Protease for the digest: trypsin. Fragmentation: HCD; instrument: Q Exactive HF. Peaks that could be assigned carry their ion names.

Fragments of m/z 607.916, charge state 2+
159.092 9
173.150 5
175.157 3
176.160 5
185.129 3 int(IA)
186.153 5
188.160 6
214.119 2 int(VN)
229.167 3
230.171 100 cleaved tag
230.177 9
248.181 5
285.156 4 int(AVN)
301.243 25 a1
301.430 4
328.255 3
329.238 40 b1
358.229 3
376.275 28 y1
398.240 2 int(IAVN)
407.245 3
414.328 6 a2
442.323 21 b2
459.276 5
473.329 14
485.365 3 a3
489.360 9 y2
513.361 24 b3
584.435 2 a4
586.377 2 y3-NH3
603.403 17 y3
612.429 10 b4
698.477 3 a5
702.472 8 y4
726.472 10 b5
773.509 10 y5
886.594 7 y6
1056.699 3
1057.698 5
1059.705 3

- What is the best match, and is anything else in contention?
  (tmt)-VIAVNLK(tmt), very strong, 99%

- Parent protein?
  (3R)-3-hydroxyacyl-CoA dehydrogenase (Hsd17b8, P50171), residues 121 to 127.

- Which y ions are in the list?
  y1, y2, y3, y4, y5 and y6.